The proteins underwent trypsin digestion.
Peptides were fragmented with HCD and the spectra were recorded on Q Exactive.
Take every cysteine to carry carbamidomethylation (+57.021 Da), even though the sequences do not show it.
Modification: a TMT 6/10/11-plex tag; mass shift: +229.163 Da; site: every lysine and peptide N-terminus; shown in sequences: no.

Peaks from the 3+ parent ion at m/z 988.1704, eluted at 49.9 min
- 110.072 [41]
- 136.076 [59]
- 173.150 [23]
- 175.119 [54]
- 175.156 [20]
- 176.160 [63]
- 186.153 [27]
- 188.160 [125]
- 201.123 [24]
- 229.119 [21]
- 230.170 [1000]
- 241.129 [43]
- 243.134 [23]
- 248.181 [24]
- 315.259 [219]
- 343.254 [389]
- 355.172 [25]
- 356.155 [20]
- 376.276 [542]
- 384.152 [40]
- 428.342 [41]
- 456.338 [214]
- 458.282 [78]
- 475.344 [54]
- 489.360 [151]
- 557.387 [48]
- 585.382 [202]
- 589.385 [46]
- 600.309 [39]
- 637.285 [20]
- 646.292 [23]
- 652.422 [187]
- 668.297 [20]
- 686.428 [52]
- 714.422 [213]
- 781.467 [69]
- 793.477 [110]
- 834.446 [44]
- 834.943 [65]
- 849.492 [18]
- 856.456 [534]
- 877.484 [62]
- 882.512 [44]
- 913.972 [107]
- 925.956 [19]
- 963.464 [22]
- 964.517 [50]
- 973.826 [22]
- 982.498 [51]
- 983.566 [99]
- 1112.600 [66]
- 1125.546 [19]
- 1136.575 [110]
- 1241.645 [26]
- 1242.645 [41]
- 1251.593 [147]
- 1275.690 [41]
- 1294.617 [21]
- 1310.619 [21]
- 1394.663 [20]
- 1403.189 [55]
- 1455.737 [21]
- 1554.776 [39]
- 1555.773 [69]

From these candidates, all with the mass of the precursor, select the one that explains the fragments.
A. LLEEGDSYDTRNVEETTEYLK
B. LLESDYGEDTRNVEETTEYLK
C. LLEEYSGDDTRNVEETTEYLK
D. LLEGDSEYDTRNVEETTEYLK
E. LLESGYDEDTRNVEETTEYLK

Choose C, LLEEYSGDDTRNVEETTEYLK.

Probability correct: 0.99
Assignments:
230.170,intact tag
376.276,y1
856.456,y12²⁺
343.254,b1
315.259,a1
456.338,b2
714.422,b4
585.382,b3
652.422,y3
489.360,y2
1251.593,b9
1136.575,b8
913.972,y13²⁺
983.566,y6
781.467,y4
1112.600,y7
877.484,b5
136.076,imm Y
686.428,a4
982.498,precursor-NH3³⁺
964.517,b6
557.387,a3
882.512,y5
428.342,a2
1241.645,y8
201.123,internal VE-CO
243.134,internal LE
1310.619,y20²⁺
229.119,internal VE
925.956,b14²⁺
849.492,a5